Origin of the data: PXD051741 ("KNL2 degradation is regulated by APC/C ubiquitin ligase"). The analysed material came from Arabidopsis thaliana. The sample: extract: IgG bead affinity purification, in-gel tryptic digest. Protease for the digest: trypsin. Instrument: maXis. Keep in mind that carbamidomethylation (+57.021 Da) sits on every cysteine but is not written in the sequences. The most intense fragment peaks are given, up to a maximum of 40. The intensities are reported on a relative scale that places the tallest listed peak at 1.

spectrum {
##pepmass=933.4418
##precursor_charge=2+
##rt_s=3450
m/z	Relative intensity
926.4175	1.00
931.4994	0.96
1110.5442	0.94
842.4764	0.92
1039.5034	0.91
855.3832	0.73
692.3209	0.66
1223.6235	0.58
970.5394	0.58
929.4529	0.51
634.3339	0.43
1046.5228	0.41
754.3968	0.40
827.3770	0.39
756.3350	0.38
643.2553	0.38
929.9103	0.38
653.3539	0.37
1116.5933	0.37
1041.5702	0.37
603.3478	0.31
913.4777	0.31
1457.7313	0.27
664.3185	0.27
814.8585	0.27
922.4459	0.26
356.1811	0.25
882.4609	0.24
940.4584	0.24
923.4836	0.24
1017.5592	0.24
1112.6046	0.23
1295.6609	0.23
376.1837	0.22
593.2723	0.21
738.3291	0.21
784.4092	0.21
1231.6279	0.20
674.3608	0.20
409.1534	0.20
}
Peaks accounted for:
  376.1837 y3
  409.1534 b4
  643.2553 b6
  692.3209 y7
  738.3291 b7-H2O
  756.3350 b7
  827.3770 b8
  855.3832 y8
  922.4459 b9-H2O
  926.4175 y9
  940.4584 b9
  1039.5034 y10
  1110.5442 y11
  1223.6235 y12
  1457.7313 y14
Suggested sequence: YGGMYALALAYSGTANN[Deamidated]K (confidence 50%) or YGGMYALALAYSGTAN[Deamidated]NK (confidence 40%)
Localization is not certain.